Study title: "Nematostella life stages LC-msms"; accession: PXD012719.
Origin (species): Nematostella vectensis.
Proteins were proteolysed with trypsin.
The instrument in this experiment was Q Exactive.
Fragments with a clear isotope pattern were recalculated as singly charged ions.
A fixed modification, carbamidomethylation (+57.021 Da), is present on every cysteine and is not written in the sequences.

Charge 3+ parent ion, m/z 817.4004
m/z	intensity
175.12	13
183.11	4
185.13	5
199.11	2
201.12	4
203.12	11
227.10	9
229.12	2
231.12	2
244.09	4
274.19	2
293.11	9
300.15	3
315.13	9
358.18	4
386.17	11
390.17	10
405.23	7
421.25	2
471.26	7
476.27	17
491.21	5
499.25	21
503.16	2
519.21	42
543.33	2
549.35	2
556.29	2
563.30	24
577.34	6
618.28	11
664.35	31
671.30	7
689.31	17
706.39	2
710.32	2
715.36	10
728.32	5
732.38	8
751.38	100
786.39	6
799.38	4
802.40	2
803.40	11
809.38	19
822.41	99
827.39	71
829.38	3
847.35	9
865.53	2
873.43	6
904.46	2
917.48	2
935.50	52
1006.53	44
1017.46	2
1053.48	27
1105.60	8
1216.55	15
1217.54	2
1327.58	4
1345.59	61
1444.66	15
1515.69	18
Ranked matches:
1. AGADAIGDGVPEYEVALASTSAMVR [0.99]
Mods: none
Chemical formula: C104H168N28O38S
Calculated mass: 2449.1795 Da
Matched intensity: 91%
Bonds covered: 19 of 24
Residues whose order the peaks leave open: A1-D4, G7-D8, P11-E12
Fragment annotation: y1 (175.12), int. AI (185.13), int. PE-CO (199.11), int. EV-CO (201.12), int. MV-CO (203.12), int. PE (227.10), int. EV (229.12), int. MV (231.12), int. GAD (244.09), y2 (274.19), int. EY (293.11), int. DAI (300.15), b4 (315.13), b5 (386.17), int. PEY (390.17), y3 (405.23), a6 (471.26), y4 (476.27), b6 (499.25), int. PEYE (519.21), y5 (563.30), int. PEYEV (618.28), y6 (664.35), b8 (671.30), int. PEYEVA (689.31), b9-H2O (710.32), b9 (728.32), y7 (751.38), y15-H2O²⁺ (803.40), b10-H2O (809.38), y8 (822.41), b10 (827.39), y9-H2O (917.48), y9 (935.50), y10 (1006.53), b12 (1053.48), y11 (1105.60), b13 (1216.55), b14-H2O (1327.58), b14 (1345.59), b15 (1444.66), b16 (1515.69)